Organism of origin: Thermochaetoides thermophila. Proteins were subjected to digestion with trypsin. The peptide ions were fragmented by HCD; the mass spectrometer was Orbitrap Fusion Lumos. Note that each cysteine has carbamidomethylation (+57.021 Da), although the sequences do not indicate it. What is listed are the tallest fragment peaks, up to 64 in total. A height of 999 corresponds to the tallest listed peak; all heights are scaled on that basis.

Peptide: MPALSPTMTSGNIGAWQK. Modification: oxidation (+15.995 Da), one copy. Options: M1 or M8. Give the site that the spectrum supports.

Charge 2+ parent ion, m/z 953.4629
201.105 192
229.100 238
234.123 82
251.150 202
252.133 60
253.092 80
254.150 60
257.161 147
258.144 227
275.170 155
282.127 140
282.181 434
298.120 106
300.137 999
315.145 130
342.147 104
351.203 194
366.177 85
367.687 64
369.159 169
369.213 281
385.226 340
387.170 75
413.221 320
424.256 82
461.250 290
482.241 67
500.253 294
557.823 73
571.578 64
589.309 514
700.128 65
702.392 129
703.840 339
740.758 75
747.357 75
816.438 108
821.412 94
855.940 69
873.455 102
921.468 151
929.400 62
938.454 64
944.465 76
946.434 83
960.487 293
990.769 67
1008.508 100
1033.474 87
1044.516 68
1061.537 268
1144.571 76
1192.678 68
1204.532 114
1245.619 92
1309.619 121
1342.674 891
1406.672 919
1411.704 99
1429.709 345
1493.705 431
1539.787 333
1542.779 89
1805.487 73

The peptide is MPALSPTM(ox)TSGNIGAWQK; the site is M8. M8 accounts for b3 at 300.137, y13 at 1406.672 and y14 at 1493.705, which M1 cannot do.

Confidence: firm
Annotation: b3 300.137, y13 1406.672, y13-CH4SO 1342.674, y5 589.309, int. PAL 282.181, y14 1493.705, y14-CH4SO 1429.709, a4 385.226, y13++ 703.840, b4 413.221, b5 500.253, y9 960.487, y3 461.250, int. PALS 369.213, y10 1061.537, b2 229.100, y2-NH3 258.144, a2 201.105, y2 275.170, precursor-CH4SO++ 921.468, y2-H2O 257.161, b3-H2O 282.127, int. WQ 315.145, y6 702.392, y12 1309.619, b12 1204.532, y7 816.438, y8 873.455, y12-CH4SO 1245.619, b10 1033.474, b9 946.434, precursor-H2O++ 944.465, y11-CH4SO 1144.571, y14++ 747.357, y10-NH3 1044.516, b5-H2O 482.241